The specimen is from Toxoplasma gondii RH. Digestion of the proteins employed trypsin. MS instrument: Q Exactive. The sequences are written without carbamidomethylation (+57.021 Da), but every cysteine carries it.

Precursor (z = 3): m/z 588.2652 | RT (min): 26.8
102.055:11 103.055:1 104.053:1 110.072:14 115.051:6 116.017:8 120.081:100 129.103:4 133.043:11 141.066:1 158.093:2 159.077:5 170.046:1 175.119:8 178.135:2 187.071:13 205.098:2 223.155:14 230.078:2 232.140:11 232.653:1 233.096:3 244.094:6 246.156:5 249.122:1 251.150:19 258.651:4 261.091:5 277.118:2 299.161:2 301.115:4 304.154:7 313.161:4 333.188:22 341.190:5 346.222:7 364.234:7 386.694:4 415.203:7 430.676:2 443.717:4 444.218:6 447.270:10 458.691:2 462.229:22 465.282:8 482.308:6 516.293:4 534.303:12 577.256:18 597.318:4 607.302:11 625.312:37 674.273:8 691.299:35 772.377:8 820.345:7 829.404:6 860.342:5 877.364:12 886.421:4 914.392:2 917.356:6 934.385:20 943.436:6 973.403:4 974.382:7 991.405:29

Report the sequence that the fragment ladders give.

For the precursor at m/z 588.2652 in charge state 3+, the neutral mass is 1761.774 Da.

The y ladder begins at 19.018 (water plus a proton) and is read from the C-terminus:
y1 175.119: +156.101 = R
y2 232.140: +57.021 = G
y3 333.188: +101.048 = T
y4 462.229: +129.041 = E
y5 577.256: +115.027 = D
y6 691.299: +114.043 = N
y7 820.345: +129.046 = E
y8 877.364: +57.019 = G
y9 934.385: +57.021 = G
y10 991.405: +57.020 = G
What is left from the last y ion to MH+: 771.38 = an open gap

Series: b; read from: N-terminus; start: a proton (1.007):
b2 251.150: +250.143 = perhaps H + L/I (order unknown)
b3 364.234: +113.084 = L/I
b4 465.282: +101.048 = T
b5 625.312: +160.030 = C(+57.02)
b6 772.377: +147.065 = F
b7 829.404: +57.027 = G
b8 886.421: +57.017 = G
b9 943.436: +57.015 = G

Together the steps give (250.143 Da)LTCFGGGENDETGR, with each open stretch written as its mass. L = Leu or Ile.

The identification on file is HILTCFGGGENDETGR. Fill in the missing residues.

250.143 = HI (calculated 250.143)
Total: 1761.774 Da calculated, 1761.774 Da from the precursor.

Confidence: confident, 99%
What each peak is:
120.081: imm. F
625.312: b5
691.299: y6
991.405: y10
462.229: y4
333.188: y3
934.385: y9
251.150: b2
577.256: y5
110.072: imm. H
223.155: a2
187.071: internal GE
877.364: y8
232.140: y2
607.302: b5-H2O
102.055: imm. E
133.043: imm. C(cam)
447.270: b4-H2O
175.119: y1
465.282: b4
772.377: b6
674.273: y6-NH3
346.222: b3-H2O
304.154: b5-H2O^2
364.234: b3
415.203: b7^2
820.345: y7
974.382: y10-NH3
115.051: internal GG
943.436: b9
917.356: y9-NH3
829.404: b7
444.218: y4-H2O
244.094: internal EN
860.342: y8-NH3
159.077: internal TG
386.694: b6^2
313.161: b5^2
886.421: b8
301.115: internal GEN
597.318: a5
973.403: y10-H2O
443.717: b8^2
230.078: internal ND
205.098: internal FG
158.093: y1-NH3
458.691: y9-H2O^2
430.676: y8-NH3^2
141.066: internal TG-H2O